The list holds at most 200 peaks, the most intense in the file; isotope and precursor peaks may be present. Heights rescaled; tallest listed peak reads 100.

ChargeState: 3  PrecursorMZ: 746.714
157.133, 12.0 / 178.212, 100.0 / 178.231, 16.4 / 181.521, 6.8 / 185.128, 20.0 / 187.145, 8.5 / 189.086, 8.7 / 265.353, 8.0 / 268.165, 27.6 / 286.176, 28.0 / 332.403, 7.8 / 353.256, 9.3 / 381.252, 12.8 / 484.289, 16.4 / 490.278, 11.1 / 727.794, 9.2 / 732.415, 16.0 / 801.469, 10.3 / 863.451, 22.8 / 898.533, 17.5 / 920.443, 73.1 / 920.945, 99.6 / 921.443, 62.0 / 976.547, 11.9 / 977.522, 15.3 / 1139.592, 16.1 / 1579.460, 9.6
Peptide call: ALTLPGSSENEYIMK(+114.04)AIMR
Reliability: 0.90
Calculated mass: 2237.1184 Da
Matched intensity: 63%
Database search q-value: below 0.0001
Protein match: Exportin-2 (CSE1L, P55060)
Location: 560-578
Assigned peaks: a2 = 157.133, b2 = 185.128, b3-18 = 268.165, b3 = 286.176, b4-18 = 381.252, y4 = 490.278, y5 = 732.415, y6 = 863.451, y15^2 = 920.443, y15^2 isotope = 920.945, y15^2 2nd isotope = 921.443, y7 = 976.547, y8 = 1139.592

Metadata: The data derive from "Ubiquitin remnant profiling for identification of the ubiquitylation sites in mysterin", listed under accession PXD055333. Sample organism: Homo sapiens. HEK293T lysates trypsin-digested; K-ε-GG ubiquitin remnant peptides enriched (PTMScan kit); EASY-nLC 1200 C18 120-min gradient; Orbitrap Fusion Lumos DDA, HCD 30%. Recorded for this sample: strain: HEK293T; material: cells; extract: K-ε-GG ubiquitin remnant peptide enrichment. Proteins were cut into peptides with trypsin. These are HCD spectra acquired on Orbitrap Fusion Lumos.